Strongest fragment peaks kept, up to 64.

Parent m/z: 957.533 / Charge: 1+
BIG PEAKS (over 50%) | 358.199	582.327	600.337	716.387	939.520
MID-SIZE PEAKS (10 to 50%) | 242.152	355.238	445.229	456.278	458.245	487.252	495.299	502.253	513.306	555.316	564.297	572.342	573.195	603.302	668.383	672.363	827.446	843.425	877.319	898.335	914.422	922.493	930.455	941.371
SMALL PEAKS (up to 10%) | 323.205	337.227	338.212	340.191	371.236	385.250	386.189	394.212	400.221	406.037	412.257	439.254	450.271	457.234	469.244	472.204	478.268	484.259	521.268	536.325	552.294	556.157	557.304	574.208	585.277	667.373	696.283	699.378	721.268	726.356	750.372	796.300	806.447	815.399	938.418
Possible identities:
  QLLTGSPEL: very strong, 99%
Modifications: none
Elemental formula: C42H72N10O15
Matched intensity: 54%
Cleavages seen: 5 of 8
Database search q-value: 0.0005
Protein: m7GpppX diphosphatase (DCPS, Q96C86)
Precursor neutral mass: 956.526 Da
Residues the ladder does not order: Q1-L2, P7-L9
Assigned peaks: 600.337 (b6), 939.520 (parent-H2O), 358.199 (y3), 582.327 (b6-H2O), 716.387 (y7), 572.342 (a6), 603.302 (y6), 513.306 (b5), 495.299 (b5-H2O), 502.253 (y5), 355.238 (b3), 445.229 (y4), 242.152 (b2), 439.254 (b4-NH3), 385.250 (int(LLTG)), 340.191 (y3-H2O)

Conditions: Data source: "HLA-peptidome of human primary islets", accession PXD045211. Sample organism: Homo sapiens. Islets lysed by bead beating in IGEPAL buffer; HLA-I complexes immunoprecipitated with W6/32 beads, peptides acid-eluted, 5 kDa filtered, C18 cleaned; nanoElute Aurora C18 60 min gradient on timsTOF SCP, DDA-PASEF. Conditions of this sample: material: pancreatic islets; clinical group: non-diabetic donor; treatment: none (untreated); extract: HLA class I-bound peptides (W6/32 immunoprecipitation). The spectra come from peptides that were not subjected to protease digestion. Data were collected on timsTOF SCP.